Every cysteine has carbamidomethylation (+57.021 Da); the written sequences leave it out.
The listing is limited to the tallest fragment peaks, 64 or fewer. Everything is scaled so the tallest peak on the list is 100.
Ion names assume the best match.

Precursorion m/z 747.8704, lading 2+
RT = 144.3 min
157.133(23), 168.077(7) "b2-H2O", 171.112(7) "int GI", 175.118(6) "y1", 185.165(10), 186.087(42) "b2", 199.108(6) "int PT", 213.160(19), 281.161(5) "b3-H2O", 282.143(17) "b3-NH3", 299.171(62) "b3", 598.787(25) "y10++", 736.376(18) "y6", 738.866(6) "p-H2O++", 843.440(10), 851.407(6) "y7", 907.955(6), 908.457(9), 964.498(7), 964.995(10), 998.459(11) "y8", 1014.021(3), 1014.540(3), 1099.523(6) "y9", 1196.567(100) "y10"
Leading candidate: QGIPTFDYGNNIR
ID confidence: secure, 99%
Molecular formula: C66H99N19O21 | Intensity explained: 76% | Protein match: Urocanate hydratase (hutU, Q88CZ6)

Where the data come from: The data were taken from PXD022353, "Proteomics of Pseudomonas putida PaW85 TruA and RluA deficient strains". Sample source (organism): Pseudomonas putida KT2440. Recorded for this sample: strain: PaW85 (KT2440 isogenic); material: whole cells; genotype: truA deletion; medium: M9 glucose + casamino acids; time: mid-log phase. The enzyme used for digestion was trypsin. The data come from LTQ Orbitrap XL.